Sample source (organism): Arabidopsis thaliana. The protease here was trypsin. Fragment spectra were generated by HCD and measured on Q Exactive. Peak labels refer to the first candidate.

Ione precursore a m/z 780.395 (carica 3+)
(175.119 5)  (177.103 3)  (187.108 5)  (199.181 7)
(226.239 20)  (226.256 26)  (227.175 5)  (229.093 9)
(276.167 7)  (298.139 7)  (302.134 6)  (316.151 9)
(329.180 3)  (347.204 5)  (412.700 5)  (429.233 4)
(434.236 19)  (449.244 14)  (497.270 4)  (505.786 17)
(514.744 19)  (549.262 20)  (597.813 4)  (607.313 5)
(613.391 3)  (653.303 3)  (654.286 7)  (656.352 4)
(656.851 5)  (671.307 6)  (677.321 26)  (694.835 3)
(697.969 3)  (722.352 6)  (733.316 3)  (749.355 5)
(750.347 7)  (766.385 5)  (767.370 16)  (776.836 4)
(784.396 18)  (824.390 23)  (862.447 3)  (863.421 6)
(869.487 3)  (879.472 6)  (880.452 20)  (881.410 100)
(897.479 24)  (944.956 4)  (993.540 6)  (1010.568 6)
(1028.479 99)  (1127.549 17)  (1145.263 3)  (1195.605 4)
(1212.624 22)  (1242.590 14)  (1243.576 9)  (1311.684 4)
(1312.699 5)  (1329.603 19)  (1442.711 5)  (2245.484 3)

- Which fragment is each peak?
  175.119,y1
276.167,y2
347.204,y3
434.236,y4
549.262,y5
677.321,y6
824.390,y7
412.700,y7 2+
881.410,y8
1028.479,y9
514.744,y9 2+
1127.549,y10
1329.603,y12
229.093,b2
671.307,b7
784.396,b8
897.479,b9
1010.568,b10
1212.624,b12
1311.684,b13
653.303,b7-H2O
654.286,b7-NH3
766.385,b8-H2O
767.370,b8-NH3
879.472,b9-H2O
880.452,b9-NH3
993.540,b10-NH3
1195.605,b12-NH3
869.487,a9
199.181,internal-LL-CO
227.175,internal-LL
298.139,internal-LSD-H2O
302.134,internal-SDV
316.151,internal-LSD
329.180,internal-GTGL
429.233,internal-LLSD

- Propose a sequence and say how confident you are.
  NNNGTGLLLLSDVFGFQDSATR (near certain, 99%)

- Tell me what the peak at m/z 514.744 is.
  m/z 514.744 is identified as y9 2+, representing the last 9 residues (FGFQDSATR), charge 2+.

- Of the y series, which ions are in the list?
  y1, y2, y3, y4, y5, y6, y7, y8, y9, y10 and y12.

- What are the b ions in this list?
  b2, b7, b8, b9, b10, b12 and b13.